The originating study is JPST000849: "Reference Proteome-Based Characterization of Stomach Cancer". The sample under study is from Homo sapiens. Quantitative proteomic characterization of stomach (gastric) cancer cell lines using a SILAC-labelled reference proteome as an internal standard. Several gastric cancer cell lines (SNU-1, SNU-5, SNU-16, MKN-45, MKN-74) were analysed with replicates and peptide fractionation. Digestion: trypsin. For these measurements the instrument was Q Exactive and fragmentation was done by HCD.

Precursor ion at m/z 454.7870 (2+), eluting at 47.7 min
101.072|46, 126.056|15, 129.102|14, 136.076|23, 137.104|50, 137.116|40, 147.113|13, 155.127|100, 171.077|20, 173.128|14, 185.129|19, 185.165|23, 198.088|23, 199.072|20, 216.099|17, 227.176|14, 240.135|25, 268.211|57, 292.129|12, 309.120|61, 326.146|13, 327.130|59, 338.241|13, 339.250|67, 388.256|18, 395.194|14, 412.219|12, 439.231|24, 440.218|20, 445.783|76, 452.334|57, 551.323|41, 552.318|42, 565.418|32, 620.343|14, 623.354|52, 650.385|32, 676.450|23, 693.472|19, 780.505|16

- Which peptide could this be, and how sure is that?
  {"QSQLLALK[+8.0142]": "very high, 99%"}

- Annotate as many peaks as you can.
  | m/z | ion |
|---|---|
| 101.07 | a1 |
| 137.12 | y1-H2O |
| 155.13 | y1 |
| 185.13 | internal-LA |
| 198.09 | b2-H2O |
| 199.07 | b2-NH3 |
| 216.10 | b2 |
| 227.18 | internal-LL |
| 268.21 | y2 |
| 326.15 | b3-H2O |
| 327.13 | b3-NH3 |
| 339.25 | y3 |
| 439.23 | b4-H2O |
| 440.22 | b4-NH3 |
| 445.78 | p-H2O²⁺ |
| 452.33 | y4 |
| 552.32 | b5-H2O |
| 565.42 | y5 |
| 623.35 | b6-H2O |
| 676.45 | y6-NH3 |
| 693.47 | y6 |
| 780.51 | y7 |

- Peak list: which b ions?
  b2.

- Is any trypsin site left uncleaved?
  No missed sites.